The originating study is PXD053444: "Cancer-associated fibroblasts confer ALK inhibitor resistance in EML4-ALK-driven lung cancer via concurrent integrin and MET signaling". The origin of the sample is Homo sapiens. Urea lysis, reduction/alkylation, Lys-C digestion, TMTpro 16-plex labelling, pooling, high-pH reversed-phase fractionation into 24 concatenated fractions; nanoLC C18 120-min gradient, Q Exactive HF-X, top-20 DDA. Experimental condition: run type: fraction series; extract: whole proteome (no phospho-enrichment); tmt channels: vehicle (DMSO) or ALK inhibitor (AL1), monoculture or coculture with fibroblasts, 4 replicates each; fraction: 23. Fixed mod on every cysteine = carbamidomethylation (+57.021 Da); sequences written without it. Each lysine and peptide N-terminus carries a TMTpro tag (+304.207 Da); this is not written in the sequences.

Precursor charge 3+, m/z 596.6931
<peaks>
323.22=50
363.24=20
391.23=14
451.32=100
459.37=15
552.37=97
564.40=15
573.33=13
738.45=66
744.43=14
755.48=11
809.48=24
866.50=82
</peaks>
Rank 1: GNPPPVIAWTK - confident
Theoretical neutral mass: 1787.0591 Da; Mass error: -0.9 ppm; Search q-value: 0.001; Taxon: Homo sapiens; Measured neutral mass: 1787.057 Da; Residues the ladder does not order: G1-P3, P4-V6
Peaks accounted for: 391.23: internal PPPV, 451.32: y1, 552.37: y2, 573.33: b3, 738.45: y3, 809.48: y4, 866.50: b6